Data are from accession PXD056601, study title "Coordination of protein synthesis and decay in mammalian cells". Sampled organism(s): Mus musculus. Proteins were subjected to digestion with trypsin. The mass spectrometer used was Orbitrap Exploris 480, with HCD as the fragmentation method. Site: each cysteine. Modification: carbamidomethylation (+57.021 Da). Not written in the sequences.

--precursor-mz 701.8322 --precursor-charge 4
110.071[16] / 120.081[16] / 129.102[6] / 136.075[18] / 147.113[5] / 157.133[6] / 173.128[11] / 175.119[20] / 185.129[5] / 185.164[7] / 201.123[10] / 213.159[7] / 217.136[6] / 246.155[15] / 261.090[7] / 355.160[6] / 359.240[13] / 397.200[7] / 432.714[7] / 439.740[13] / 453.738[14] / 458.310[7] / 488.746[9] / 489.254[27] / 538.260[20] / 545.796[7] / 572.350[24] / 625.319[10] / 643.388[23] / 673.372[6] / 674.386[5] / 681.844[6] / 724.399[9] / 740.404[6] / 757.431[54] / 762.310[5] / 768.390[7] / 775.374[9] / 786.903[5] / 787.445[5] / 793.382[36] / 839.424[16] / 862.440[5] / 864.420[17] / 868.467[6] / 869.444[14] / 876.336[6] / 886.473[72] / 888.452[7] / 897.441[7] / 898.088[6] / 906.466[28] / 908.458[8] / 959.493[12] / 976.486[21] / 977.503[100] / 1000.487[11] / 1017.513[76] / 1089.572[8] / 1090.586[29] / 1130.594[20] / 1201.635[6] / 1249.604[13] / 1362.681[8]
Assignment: ISMFCHVNPEQVICIHDVSSIYR (probable)
Chemical formula: C122H190N34O36S3 | Monoisotopic mass: 2803.3244 Da | Mass error: -8.8 ppm | Order not fixed by the main ion series: I1-S2, M3-N8, P9-V12, V18-Y22
Assigned peaks:
110.071[16] "immonium H" / 120.081[16] "immonium F" / 129.102[6] "?" / 136.075[18] "immonium Y" / 147.113[5] "?" / 157.133[6] "?" / 173.128[11] "a(2)" / 175.119[20] "y(1)" / 185.129[5] "?" / 185.164[7] "?" / 201.123[10] "b(2)" / 213.159[7] "?" / 217.136[6] "?" / 246.155[15] "?" / 261.090[7] "?" / 355.160[6] "int(PEQ)" / 359.240[13] "?" / 397.200[7] "?" / 432.714[7] "?" / 439.740[13] "?" / 453.738[14] "?" / 458.310[7] "?" / 488.746[9] "y(8)^2+" / 489.254[27] "?" / 538.260[20] "?" / 545.796[7] "?" / 572.350[24] "?" / 625.319[10] "?" / 643.388[23] "?" / 673.372[6] "?" / 674.386[5] "?" / 681.844[6] "y(11)^2+" / 724.399[9] "y(6)" / 740.404[6] "?" / 757.431[54] "?" / 762.310[5] "?" / 768.390[7] "?" / 775.374[9] "?" / 786.903[5] "y(13)-NH3^2+" / 787.445[5] "?" / 793.382[36] "?" / 839.424[16] "y(7)" / 862.440[5] "?" / 864.420[17] "?" / 868.467[6] "?" / 869.444[14] "?" / 876.336[6] "?" / 886.473[72] "?" / 888.452[7] "?" / 897.441[7] "?" / 898.088[6] "?" / 906.466[28] "?" / 908.458[8] "y(15)^2+" / 959.493[12] "?" / 976.486[21] "y(8)" / 977.503[100] "?" / 1000.487[11] "?" / 1017.513[76] "?" / 1089.572[8] "y(9)" / 1090.586[29] "?" / 1130.594[20] "?" / 1201.635[6] "?" / 1249.604[13] "y(10)" / 1362.681[8] "y(11)"